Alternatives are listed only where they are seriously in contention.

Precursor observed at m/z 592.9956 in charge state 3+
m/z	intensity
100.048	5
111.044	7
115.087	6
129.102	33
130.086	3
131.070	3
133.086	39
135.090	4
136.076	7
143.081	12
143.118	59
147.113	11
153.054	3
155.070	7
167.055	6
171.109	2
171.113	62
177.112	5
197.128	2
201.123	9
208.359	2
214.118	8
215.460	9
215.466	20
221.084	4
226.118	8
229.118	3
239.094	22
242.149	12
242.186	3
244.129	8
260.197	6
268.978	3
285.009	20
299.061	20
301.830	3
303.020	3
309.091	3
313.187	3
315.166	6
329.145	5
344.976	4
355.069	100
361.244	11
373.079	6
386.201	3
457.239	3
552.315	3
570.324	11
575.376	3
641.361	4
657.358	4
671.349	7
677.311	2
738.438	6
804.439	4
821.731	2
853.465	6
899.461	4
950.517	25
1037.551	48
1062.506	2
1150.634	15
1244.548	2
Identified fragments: 129.102 [y1-H2O] | 130.086 [y1-NH3] | 136.076 [imm Y] | 143.118 [a2] | 147.113 [y1] | 171.113 [b2] | 214.118 [internal AAA] | 242.149 [b3] | 242.186 [y2-H2O] | 260.197 [y2] | 313.187 [b4] | 315.166 [internal ADK] | 329.145 [internal AAAD] | 361.244 [y3] | 386.201 [internal AADK] | 575.376 [y5] | 738.438 [y6] | 853.465 [y7] | 950.517 [y8] | 1037.551 [y9] | 1150.634 [y10]
Matches:
* VAAAADKISPDYTITLK (very strong, 99%)
Mods: none; Calculated mass: 1775.9669 Da; Error: -1.1 ppm; Bonds covered: 12 of 16; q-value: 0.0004; From protein: Phosphate-binding protein (pstS, Q55199); Protein positions: 367-383; Taxon: Synechocystis sp.; Neutral mass: 1775.965 Da; Stretches of unproven order: V1-A2, A5-K7, T13-I14

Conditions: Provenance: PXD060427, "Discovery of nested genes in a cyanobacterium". Species sampled: Synechocystis sp. PCC 6803. The study combined ribosome profiling and deep proteomics to identify nested genes in the cyanobacterium Synechocystis sp. PCC 6803. FLAG-tagged proteins, including nested-gene products and their host-gene products, with sfGFP-FLAG as control, were expressed from a rhamnose-inducible plasmid and subjected to anti-FLAG co-immunoprecipitation in triplicate. Conditions of this sample: strain: PCC 6803 wild type; material: cells; genotype: wild type carrying rhamnose-inducible FLAG-tagged protein plasmid; medium: CD medium, high-density cultivation; time: 24 h after rhamnose induction; extract: anti-FLAG co-immunoprecipitation eluate. Digestion enzyme: trypsin. Run on Q Exactive HF. Peaks come from MaxQuant's processed lists, in which most multiply charged fragments are given as 1+.